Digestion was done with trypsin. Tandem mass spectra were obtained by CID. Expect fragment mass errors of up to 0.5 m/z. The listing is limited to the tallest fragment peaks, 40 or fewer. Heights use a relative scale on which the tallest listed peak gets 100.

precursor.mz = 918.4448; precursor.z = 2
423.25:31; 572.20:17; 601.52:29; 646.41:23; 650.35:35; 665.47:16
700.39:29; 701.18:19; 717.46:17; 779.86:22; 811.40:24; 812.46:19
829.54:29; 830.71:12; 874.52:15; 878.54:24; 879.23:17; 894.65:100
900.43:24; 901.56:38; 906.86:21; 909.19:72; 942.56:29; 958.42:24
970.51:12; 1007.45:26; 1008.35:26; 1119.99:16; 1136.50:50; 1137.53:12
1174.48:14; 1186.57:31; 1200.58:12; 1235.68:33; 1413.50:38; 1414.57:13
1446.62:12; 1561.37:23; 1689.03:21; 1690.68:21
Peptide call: MVEQIVELDENLM[Oxidation]EK
Probability correct: 90%
Other possibilities: none found
Calculated mass: 1834.8693 Da
Share of listed intensity explained: 57%
Bonds covered: 6 of 14
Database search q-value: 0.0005
Protein: Elongation factor G (fusA, A0A1M5ZRX4)
Protein positions: 227-241
Species: Butyrivibrio fibrisolvens
Measured neutral mass: 1834.875 Da
Explained peaks: [(423.25, "y3"), (601.52, "b5"), (650.35, "y5"), (700.39, "b6"), (811.40, "b7-H2O"), (829.54, "b7"), (830.71, "b7 M+1"), (894.65, "y7"), (909.19, "parent-H2O++"), (942.56, "b8"), (1007.45, "y8"), (1136.50, "y9"), (1137.53, "y9 M+1"), (1186.57, "b10"), (1235.68, "y10"), (1413.50, "b12"), (1414.57, "b12 M+1")]